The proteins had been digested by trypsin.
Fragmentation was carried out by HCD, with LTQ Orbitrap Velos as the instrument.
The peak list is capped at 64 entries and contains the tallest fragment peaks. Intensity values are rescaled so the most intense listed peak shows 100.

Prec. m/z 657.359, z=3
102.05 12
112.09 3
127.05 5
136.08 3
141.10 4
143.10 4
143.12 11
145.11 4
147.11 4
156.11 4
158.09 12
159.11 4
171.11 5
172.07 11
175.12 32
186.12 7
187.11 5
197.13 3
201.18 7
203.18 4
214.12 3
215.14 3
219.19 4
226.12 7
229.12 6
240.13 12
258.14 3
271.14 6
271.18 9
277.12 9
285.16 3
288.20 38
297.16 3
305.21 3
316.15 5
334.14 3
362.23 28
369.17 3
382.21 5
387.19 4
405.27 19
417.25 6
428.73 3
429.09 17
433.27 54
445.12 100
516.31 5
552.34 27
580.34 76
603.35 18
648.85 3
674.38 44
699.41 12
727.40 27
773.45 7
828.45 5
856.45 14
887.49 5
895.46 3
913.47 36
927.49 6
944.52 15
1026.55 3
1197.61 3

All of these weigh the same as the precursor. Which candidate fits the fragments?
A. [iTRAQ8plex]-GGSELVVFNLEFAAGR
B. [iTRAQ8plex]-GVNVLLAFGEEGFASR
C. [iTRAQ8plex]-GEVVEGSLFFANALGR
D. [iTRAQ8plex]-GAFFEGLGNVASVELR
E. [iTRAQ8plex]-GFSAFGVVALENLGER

The answer is [iTRAQ8plex]-GAFFEGLGNVASVELR, option D. Tally of matched b and y ions: 3 for A, 3 for B, 3 for C, 17 for D and 2 for E.

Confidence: very high, 99%
Peaks accounted for:
  580.34 b3
  433.27 b2
  674.38 y6
  288.20 y2
  913.47 b6
  175.12 y1
  362.23 b1
  552.34 a3
  727.40 b4
  405.27 a2
  603.35 y5
  944.52 y9
  856.45 b5
  699.41 a4
  102.05 E immonium
  158.09 y1-NH3
  240.13 internal-VAS-H2O
  172.07 internal-GN
  143.12 internal-GL-CO
  271.18 y2-NH3
  277.12 internal-FE
  186.12 internal-NV-CO
  773.45 y7
  271.14 internal-GNV
  927.49 y9-NH3
  417.25 y3
  229.12 internal-VE
  171.11 internal-GL
  516.31 y4
  316.15 internal-SVE
  187.11 internal-SV
  887.49 y8
  828.45 a5
  159.11 internal-SV-CO
  387.19 internal-ASVE
  1197.61 b9
  285.16 internal-LGN
  334.14 internal-FEG
  1026.55 b7
  258.14 internal-VAS
  305.21 intact tag
  214.12 internal-NV
  112.09 R-NH3 immonium
  895.46 b6-H2O